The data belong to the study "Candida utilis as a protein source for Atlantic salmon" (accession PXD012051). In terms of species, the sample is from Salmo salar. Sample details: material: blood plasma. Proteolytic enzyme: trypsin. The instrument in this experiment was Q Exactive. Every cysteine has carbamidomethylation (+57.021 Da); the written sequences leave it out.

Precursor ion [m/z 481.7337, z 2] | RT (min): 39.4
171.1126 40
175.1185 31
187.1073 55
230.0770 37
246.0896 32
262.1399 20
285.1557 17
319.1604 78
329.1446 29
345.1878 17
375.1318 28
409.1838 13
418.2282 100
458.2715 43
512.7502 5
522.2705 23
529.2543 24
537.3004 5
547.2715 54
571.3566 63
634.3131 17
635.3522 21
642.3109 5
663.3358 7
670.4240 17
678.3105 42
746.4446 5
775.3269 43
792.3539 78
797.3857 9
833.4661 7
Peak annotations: 171.11 [b2], 246.09 [internal NM], 262.14 [y2], 285.16 [b3], 319.16 [y3], 375.13 [internal NME], 418.23 [y4], 547.27 [y5], 678.31 [y6], 775.33 [y7-NH3], 792.35 [y7]
Proposed sequence: GLNMEVGDK
Estimated confidence: 0.99
Alternative assignments: none close
PTMs: none
Calculated mass: 961.4539 Da
Protein: ferroxidase (cp, A0A1S3KL83)
Protein positions: 1026-1034
Organism: Salmo salar
Observed mass: 961.453 Da
Specificity: one end was not made by the enzyme